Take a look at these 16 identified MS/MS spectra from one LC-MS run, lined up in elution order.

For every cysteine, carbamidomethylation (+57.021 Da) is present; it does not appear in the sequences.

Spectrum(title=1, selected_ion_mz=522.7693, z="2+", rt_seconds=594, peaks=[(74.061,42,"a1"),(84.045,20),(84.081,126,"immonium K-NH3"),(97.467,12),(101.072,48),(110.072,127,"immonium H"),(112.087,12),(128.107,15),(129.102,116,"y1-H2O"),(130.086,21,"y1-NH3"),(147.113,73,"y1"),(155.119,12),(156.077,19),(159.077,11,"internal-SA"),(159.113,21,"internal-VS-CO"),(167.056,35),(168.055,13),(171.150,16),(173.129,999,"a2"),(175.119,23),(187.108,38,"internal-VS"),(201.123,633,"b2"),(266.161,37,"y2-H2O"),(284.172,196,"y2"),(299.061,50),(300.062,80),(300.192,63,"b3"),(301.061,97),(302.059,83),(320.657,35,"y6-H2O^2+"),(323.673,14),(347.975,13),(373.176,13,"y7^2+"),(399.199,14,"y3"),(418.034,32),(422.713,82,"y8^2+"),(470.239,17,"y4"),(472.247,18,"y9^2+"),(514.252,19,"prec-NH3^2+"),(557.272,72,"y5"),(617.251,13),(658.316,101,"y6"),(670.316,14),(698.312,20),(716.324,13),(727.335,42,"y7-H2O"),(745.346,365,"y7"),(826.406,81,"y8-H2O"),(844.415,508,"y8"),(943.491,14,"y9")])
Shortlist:
1) TVVSTSADHK (99%)
Chemical formula: C43H73N13O17 | Theoretical neutral mass: 1043.5247 Da | Mass error: -0.7 ppm | Observed mass: 1043.524 Da

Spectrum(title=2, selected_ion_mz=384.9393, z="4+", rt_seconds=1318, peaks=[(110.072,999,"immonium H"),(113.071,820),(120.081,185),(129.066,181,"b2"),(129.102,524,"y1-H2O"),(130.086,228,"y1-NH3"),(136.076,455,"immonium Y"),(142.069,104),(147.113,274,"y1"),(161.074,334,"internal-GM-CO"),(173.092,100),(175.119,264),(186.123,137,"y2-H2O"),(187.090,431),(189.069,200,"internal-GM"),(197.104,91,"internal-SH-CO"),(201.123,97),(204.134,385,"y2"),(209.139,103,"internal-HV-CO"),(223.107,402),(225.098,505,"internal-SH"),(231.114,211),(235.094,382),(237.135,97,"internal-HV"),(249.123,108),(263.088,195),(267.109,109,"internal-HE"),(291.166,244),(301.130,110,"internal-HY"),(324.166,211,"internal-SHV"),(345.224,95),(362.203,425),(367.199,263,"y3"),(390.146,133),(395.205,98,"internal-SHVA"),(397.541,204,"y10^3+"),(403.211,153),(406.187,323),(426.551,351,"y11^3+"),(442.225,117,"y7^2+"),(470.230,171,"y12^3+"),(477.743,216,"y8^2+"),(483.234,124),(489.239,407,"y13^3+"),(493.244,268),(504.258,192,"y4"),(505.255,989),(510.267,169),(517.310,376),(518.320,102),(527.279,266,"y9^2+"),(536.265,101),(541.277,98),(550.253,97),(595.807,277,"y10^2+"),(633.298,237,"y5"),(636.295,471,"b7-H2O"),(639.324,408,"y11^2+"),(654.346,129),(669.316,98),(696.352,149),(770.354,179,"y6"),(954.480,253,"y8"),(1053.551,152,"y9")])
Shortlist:
1) AGMSHVALHEHYGK (99%)
Chemical formula: C67H101N21O19S | Theoretical neutral mass: 1535.7303 Da | Mass error: -1.5 ppm | Observed mass: 1535.728 Da

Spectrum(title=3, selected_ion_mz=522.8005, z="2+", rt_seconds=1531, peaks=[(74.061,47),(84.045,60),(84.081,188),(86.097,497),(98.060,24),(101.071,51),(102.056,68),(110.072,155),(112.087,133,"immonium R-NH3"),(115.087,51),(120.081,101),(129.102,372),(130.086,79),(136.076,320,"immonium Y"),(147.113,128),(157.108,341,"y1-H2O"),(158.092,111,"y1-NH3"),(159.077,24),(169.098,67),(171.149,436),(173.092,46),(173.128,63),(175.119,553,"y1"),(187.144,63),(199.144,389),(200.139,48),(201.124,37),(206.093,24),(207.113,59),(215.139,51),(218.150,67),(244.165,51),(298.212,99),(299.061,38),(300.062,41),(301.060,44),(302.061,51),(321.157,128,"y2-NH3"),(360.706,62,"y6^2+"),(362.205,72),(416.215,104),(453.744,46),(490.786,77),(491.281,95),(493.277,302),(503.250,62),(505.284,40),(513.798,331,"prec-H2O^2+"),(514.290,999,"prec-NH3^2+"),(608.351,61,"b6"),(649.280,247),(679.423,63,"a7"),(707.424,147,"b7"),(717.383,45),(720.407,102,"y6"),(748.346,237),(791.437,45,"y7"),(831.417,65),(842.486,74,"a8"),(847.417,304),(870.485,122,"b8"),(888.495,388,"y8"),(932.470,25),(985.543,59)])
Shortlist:
1) RPAPVSVYR (99%)
Chemical formula: C47H77N15O12 | Theoretical neutral mass: 1043.5876 Da | Mass error: -1.1 ppm | Observed mass: 1043.586 Da

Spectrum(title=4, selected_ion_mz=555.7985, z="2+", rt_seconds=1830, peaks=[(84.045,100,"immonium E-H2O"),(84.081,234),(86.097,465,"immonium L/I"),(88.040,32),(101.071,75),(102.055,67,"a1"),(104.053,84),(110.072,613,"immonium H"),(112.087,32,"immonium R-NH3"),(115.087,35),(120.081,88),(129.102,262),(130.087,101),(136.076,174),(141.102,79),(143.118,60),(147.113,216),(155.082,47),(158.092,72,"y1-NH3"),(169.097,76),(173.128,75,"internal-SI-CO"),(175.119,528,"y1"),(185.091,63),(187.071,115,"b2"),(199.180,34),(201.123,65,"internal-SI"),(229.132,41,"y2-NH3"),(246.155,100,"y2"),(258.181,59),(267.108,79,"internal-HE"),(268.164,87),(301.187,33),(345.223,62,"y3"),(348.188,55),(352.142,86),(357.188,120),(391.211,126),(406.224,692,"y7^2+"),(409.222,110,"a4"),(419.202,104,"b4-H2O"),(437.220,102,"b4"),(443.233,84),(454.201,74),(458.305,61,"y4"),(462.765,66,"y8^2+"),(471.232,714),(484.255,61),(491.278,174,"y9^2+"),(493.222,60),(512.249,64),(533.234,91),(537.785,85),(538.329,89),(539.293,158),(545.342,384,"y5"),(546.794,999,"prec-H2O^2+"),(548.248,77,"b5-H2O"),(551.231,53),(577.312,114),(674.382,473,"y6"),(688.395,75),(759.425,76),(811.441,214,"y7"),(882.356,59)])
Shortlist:
1) EGLHESIVAR (99%)
Chemical formula: C47H79N15O16 | Theoretical neutral mass: 1109.5829 Da | Mass error: -0.4 ppm | Observed mass: 1109.582 Da

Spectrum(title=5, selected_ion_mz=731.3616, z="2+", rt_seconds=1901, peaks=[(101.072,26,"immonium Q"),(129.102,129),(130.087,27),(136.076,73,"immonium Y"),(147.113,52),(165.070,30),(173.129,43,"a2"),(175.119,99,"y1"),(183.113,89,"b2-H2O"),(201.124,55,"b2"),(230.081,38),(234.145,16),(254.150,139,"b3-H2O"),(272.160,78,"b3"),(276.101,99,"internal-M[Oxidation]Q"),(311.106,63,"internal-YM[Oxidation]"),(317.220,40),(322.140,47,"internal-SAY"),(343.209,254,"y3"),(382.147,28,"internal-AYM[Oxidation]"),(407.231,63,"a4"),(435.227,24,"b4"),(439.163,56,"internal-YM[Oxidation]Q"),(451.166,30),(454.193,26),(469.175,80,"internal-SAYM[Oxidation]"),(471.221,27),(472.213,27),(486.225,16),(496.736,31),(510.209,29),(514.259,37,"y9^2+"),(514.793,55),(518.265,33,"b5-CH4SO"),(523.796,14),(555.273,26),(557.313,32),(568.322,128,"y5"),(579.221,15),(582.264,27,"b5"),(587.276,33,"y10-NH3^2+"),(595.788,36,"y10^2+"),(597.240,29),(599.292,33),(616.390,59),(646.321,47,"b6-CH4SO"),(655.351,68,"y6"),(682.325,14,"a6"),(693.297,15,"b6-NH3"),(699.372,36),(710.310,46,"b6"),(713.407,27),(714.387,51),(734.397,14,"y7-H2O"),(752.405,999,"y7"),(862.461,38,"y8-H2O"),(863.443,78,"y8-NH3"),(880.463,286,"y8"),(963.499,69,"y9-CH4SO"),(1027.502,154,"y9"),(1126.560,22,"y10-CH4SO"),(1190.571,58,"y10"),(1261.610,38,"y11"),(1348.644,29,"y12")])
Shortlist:
1) ISAYM[Oxidation]QPSPQPAR (99%)
Chemical formula: C63H100N18O20S | Theoretical neutral mass: 1460.7082 Da | Mass error: +0.3 ppm | Observed mass: 1460.709 Da

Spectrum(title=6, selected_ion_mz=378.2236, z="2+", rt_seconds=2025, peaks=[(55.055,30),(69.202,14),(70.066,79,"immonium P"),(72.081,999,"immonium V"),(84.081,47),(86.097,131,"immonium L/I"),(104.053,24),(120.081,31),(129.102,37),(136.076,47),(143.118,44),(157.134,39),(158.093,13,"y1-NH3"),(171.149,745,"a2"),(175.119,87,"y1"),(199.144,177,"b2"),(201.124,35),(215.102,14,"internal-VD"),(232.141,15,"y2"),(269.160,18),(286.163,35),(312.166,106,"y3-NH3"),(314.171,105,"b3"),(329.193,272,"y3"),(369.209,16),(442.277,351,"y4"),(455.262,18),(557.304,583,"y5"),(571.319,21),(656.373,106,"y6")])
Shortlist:
1) VVDIPGR (95%)
Chemical formula: C33H58N10O10 | Theoretical neutral mass: 754.4337 Da | Mass error: -1.4 ppm | Observed mass: 754.433 Da

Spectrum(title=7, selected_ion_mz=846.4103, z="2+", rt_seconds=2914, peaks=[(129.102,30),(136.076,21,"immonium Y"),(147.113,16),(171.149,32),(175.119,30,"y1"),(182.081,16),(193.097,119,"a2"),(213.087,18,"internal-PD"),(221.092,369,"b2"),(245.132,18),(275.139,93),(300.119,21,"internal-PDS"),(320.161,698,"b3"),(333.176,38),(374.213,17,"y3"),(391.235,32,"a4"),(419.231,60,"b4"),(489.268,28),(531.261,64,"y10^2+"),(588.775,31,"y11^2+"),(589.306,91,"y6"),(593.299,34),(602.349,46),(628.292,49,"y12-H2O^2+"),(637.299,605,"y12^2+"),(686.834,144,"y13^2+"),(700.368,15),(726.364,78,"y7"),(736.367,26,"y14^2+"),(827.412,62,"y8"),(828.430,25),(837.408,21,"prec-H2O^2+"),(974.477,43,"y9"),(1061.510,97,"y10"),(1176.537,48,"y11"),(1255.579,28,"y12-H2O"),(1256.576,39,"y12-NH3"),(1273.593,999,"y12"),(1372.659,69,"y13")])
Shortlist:
1) GYVVPDSFTHGSAAQR (99%)
Chemical formula: C74H110N22O24 | Theoretical neutral mass: 1690.8063 Da | Mass error: -0.2 ppm | Observed mass: 1690.806 Da

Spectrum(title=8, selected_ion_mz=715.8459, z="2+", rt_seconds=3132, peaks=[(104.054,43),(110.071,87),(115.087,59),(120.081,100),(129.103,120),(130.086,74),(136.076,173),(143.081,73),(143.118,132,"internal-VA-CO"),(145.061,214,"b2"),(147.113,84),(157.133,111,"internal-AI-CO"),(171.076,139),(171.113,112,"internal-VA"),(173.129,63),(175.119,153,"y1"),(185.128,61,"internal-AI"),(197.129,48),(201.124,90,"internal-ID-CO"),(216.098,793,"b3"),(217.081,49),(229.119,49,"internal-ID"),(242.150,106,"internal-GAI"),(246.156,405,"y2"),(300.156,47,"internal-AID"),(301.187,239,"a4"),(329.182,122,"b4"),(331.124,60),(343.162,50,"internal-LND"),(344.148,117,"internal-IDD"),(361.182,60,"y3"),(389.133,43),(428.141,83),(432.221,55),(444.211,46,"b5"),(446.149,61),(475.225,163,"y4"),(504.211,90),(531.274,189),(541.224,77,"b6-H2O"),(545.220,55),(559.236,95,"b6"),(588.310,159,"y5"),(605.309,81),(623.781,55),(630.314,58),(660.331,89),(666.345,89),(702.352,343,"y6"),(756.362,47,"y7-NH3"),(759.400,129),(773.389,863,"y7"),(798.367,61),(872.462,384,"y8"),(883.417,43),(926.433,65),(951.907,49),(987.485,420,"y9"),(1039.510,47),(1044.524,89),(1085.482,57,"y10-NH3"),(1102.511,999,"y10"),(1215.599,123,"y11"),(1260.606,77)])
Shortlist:
1) SGAIDDVANLNDAR (99%)
Chemical formula: C57H95N19O24 | Theoretical neutral mass: 1429.6797 Da | Mass error: -1.7 ppm | Observed mass: 1429.677 Da

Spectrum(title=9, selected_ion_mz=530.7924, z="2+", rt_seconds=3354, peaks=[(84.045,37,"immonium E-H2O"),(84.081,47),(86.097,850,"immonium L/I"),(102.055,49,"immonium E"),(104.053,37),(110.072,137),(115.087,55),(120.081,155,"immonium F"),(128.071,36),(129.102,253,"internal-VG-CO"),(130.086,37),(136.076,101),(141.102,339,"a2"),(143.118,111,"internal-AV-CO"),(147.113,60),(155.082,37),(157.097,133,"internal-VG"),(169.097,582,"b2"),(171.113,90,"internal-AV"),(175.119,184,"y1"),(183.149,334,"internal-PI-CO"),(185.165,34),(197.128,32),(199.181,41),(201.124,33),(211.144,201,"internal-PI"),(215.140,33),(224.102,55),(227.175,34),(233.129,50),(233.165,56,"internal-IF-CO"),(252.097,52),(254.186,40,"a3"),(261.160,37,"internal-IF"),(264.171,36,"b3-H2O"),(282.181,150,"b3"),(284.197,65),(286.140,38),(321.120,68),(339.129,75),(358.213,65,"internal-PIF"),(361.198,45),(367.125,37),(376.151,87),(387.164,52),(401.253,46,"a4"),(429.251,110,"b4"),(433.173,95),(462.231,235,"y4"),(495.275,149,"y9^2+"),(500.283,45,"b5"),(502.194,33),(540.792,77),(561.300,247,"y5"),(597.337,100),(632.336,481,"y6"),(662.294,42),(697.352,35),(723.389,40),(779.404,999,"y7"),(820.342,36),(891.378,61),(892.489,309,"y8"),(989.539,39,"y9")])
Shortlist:
1) APIFAVGTER (99%)
Chemical formula: C48H77N13O14 | Theoretical neutral mass: 1059.5713 Da | Mass error: -1.0 ppm | Observed mass: 1059.570 Da

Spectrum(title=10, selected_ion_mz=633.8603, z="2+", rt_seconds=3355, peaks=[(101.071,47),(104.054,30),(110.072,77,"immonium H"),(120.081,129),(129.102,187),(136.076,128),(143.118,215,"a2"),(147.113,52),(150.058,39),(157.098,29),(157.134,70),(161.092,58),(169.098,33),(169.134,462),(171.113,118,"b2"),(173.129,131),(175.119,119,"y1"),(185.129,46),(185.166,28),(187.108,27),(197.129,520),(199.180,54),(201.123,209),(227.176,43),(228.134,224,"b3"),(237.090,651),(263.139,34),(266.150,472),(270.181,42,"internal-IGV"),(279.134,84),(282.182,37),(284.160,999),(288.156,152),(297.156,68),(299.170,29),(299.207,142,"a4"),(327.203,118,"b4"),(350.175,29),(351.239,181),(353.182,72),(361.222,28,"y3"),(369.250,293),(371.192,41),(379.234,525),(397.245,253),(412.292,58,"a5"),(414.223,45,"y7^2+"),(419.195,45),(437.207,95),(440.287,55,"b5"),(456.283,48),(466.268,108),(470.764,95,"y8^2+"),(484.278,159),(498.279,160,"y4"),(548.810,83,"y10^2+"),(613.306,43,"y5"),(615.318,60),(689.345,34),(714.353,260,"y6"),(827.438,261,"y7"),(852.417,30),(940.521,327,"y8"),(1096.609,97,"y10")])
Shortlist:
1) GIGVLITDHSVR (99%)
Chemical formula: C55H95N17O17 | Theoretical neutral mass: 1265.7092 Da | Mass error: -2.5 ppm | Observed mass: 1265.706 Da

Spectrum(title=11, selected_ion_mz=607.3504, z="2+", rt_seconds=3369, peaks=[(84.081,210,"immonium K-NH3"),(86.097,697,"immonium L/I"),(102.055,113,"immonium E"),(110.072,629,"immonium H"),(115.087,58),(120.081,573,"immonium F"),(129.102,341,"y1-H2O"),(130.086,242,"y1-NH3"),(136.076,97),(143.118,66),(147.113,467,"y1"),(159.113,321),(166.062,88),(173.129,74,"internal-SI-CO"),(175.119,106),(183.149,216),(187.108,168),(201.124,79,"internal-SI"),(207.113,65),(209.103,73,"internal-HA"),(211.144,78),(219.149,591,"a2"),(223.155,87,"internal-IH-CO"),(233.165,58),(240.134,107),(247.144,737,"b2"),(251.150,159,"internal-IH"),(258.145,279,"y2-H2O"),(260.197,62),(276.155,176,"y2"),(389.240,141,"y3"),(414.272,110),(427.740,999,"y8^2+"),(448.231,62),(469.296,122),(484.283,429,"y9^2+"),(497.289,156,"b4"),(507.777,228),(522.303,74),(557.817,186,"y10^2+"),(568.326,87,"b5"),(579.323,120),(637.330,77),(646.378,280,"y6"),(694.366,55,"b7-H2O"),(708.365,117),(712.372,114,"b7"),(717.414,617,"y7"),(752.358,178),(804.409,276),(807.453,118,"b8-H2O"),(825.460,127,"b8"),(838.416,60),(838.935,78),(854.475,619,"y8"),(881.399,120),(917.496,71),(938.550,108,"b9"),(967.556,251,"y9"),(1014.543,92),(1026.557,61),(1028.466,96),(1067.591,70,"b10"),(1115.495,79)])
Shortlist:
1) VFIHAGSILEK (99%)
Chemical formula: C57H92N14O15 | Theoretical neutral mass: 1212.6867 Da | Mass error: -0.3 ppm | Observed mass: 1212.686 Da

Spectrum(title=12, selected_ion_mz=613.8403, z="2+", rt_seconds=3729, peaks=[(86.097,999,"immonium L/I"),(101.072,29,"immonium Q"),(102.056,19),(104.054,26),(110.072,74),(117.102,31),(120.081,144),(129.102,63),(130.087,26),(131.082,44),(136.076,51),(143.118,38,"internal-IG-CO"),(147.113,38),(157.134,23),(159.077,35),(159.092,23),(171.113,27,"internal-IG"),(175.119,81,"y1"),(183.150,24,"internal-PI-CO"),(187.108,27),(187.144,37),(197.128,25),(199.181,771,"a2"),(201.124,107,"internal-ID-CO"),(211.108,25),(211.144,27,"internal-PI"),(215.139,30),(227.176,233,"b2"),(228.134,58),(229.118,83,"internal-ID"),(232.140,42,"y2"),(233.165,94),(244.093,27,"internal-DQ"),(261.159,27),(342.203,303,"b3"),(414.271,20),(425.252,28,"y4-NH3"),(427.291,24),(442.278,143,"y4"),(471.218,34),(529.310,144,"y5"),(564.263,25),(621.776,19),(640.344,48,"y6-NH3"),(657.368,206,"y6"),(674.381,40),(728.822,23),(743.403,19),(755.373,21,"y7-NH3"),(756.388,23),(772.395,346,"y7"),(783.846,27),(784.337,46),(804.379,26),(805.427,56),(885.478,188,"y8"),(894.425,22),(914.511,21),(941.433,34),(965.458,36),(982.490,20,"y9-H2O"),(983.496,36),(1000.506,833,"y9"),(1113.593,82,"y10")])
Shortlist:
1) IIDIDQSPIGR (99%)
Chemical formula: C53H91N15O18 | Theoretical neutral mass: 1225.6667 Da | Mass error: -0.5 ppm | Observed mass: 1225.666 Da

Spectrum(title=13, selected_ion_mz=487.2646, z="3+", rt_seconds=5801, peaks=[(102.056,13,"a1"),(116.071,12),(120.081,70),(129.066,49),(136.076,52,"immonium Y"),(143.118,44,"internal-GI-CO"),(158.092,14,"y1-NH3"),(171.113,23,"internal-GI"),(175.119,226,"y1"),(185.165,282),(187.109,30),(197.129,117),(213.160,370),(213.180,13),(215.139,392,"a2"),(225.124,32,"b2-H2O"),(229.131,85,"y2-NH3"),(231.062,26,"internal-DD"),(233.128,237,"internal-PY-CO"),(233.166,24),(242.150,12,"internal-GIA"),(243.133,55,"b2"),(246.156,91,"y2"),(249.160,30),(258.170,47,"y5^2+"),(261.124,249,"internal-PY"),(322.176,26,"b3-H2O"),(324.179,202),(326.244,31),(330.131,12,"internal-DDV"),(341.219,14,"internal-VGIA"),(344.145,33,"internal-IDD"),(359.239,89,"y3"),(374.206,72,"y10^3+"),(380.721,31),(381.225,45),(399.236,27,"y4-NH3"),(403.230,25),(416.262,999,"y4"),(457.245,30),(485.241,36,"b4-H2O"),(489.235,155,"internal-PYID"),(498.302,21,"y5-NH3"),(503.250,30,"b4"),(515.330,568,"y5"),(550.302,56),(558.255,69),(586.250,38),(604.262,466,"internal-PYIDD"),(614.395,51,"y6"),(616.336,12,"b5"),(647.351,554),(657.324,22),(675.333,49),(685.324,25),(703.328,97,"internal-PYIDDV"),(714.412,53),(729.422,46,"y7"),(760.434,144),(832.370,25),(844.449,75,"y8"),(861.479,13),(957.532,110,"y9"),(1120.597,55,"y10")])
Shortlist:
1) EIPYIDDVVGIAR (99%)
Chemical formula: C66H106N16O21 | Theoretical neutral mass: 1458.7718 Da | Mass error: +0.1 ppm | Observed mass: 1458.772 Da

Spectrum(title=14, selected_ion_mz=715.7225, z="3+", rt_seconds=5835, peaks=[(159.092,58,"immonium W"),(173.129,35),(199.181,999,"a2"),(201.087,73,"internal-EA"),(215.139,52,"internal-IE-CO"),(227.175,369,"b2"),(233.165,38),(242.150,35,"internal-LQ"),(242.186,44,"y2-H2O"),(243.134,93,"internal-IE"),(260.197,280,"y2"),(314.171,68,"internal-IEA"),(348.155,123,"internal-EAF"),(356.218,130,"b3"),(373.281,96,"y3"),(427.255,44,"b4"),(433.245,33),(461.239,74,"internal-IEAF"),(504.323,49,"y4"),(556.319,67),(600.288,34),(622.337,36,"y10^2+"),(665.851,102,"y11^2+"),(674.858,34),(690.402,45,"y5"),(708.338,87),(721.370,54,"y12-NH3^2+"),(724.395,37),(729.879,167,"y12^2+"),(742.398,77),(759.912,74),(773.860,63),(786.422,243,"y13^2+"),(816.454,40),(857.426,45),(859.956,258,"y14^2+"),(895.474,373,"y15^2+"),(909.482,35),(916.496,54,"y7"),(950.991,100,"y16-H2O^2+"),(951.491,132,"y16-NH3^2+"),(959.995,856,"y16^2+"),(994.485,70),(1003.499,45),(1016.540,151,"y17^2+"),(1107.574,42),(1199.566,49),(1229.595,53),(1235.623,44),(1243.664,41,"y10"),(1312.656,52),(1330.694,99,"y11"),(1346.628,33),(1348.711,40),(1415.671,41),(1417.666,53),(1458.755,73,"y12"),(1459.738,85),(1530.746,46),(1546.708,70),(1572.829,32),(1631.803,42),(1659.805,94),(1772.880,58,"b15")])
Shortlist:
1) IIEAFLQSGNRPEWMILK (99%)
Chemical formula: C99H157N25O26S | Theoretical neutral mass: 2144.1452 Da | Mass error: +0.2 ppm | Observed mass: 2144.146 Da

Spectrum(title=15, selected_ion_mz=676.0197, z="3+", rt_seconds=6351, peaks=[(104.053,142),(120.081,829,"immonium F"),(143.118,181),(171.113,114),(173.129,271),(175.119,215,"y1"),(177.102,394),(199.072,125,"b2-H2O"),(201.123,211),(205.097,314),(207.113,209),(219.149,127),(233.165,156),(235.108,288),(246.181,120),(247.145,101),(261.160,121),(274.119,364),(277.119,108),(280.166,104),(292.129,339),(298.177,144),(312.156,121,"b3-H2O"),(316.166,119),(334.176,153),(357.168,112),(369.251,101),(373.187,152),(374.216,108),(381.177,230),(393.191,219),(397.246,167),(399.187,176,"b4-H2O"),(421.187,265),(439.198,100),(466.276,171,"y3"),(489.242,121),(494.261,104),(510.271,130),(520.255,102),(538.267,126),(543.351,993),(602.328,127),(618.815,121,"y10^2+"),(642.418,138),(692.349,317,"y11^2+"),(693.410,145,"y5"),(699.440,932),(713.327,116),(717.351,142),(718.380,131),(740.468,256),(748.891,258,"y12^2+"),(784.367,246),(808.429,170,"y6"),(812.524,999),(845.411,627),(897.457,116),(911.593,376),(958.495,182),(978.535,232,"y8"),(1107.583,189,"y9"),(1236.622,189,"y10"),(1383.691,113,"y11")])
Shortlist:
1) ESLSILFEEGLDQVYKR (99%)
Chemical formula: C91H144N22O30 | Theoretical neutral mass: 2025.0419 Da | Mass error: -2.3 ppm | Observed mass: 2025.037 Da
Looks chimeric with: AVPVGEGAMAALLGADLDQAR, 3+, precursor 675.68. Ions: b2 171.113, y3 374.216, y4 489.242, y5 602.328, y6 717.351, y8 845.411, y9 958.495

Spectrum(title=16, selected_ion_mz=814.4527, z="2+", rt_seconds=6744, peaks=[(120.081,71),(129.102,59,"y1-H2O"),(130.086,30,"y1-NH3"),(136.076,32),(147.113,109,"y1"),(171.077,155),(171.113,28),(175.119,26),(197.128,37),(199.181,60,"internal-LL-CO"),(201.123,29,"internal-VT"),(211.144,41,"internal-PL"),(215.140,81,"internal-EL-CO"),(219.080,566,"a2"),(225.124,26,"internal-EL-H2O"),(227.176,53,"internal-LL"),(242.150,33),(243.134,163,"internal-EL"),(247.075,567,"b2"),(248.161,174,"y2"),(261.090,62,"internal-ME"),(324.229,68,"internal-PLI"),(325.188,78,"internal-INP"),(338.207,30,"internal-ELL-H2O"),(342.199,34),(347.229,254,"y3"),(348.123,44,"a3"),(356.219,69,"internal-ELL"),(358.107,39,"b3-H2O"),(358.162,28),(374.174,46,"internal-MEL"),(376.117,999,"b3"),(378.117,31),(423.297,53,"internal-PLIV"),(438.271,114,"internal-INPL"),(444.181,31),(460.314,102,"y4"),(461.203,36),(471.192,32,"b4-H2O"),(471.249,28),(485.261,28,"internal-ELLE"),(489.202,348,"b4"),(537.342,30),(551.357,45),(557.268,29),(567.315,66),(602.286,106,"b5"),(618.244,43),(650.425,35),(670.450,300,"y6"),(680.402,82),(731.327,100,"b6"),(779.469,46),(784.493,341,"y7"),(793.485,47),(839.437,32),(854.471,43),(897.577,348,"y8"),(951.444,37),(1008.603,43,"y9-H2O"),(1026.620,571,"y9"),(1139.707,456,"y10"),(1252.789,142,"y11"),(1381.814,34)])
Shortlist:
1) DMELLEINPLIVTK (99%)
Chemical formula: C73H126N16O23S | Theoretical neutral mass: 1626.8902 Da | Mass error: +0.4 ppm | Observed mass: 1626.891 Da

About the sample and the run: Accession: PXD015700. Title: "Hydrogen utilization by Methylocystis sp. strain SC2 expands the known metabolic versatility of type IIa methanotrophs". Sample species: Methylocystis hydrogenophila. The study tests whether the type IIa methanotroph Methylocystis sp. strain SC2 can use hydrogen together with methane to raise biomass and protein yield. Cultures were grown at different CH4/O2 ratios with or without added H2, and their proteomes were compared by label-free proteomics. Cell pellets lysed by sonication in 2% sodium deoxycholate with TCEP at 95 °C, alkylated with iodoacetamide, digested with LysC and trypsin, SDC removed with TFA, C18 desalted; label-free LC-MS/MS on Q Exactive. The sample: strain: SC2; material: cells. Proteins were proteolysed with trypsin. The mass spectrometer used for acquisition was Q Exactive.